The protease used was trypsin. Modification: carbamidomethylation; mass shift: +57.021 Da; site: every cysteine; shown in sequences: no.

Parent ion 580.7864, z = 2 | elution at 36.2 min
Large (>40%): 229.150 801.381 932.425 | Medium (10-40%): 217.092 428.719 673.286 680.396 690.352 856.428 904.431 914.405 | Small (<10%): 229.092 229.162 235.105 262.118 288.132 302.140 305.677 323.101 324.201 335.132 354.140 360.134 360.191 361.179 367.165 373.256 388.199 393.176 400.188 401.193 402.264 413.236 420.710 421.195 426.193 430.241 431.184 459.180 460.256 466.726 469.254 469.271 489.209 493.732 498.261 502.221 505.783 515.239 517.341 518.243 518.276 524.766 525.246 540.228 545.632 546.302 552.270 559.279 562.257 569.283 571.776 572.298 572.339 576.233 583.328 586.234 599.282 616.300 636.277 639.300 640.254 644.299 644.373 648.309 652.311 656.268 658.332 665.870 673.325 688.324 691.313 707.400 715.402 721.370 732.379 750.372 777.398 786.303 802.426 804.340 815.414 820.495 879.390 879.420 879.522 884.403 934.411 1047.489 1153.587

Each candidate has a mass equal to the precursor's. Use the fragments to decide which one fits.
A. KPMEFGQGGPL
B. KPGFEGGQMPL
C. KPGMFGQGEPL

Selected: B, KPGFEGGQMPL. How many b and y ions match? 4 for A, 10 for B and 4 for C.

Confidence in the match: 99%
Peak annotations: y2+ 229.150, y3+ 360.191, b8++ 401.193, b4+ 430.241, b10++ 515.239, b5+ 559.279, prec-H2O++ 571.776, b6-NH3+ 599.282, b6+ 616.300, b7+ 673.325, b8+ 801.381, a9+ 904.431, b9-H2O+ 914.405, b9+ 932.425